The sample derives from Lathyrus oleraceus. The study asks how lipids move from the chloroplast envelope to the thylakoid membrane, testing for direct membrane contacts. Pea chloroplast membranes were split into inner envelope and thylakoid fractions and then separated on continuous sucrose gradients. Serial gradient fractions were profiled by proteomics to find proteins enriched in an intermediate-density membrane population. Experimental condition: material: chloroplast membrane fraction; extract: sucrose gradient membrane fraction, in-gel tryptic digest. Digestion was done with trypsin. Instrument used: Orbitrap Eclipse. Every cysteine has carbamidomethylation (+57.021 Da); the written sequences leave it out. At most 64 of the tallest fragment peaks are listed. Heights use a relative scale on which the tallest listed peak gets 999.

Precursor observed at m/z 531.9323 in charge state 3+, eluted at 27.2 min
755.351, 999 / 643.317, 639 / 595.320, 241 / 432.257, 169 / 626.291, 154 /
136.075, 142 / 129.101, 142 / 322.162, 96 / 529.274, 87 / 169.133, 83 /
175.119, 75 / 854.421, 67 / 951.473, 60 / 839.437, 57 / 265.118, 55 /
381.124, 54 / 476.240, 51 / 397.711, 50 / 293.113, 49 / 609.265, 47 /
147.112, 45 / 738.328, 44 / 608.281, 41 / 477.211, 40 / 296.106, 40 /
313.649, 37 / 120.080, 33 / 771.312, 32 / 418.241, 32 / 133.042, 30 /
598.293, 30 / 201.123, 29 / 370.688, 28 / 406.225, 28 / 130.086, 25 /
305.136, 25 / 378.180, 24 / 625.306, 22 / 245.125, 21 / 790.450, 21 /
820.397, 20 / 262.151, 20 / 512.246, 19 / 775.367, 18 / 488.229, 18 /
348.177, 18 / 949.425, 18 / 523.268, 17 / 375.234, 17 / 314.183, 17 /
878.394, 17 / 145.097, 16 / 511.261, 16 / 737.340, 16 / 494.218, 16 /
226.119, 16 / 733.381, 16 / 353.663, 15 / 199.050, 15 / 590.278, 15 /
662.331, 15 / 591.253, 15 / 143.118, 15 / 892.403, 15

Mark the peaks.
175.119 → y1
262.151 → y2
375.234 → y3
432.257 → y4
595.320 → y5
755.351 → y6
378.180 → y6(2+)
854.421 → y7
951.473 → y8
476.240 → y8(2+)
314.183 → b3
529.274 → b5
643.317 → b6
322.162 → b6(2+)
370.688 → b7(2+)
839.437 → b8
245.125 → y2-NH3
737.340 → y6-H2O
738.328 → y6-NH3
511.261 → b5-H2O
512.246 → b5-NH3
625.306 → b6-H2O
626.291 → b6-NH3
313.649 → b6-NH3(2+)
201.123 → internal LS
381.124 → internal CYG
133.042 → imm(C(cam))
136.075 → imm(Y)

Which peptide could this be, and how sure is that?
KANSQNPVCYGLSR
Conf.: high, 99%

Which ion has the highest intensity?
mz=755.351; ion=y6; description=the last 6 residues (CYGLSR), charge 1+

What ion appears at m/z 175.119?
m/z 175.119 is identified as y1, representing the last residue (R), charge 1+.

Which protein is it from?
DUF8204 domain-containing protein (KIW84_076181, A0A9D5A318, Pisum sativum), residues 58 to 71.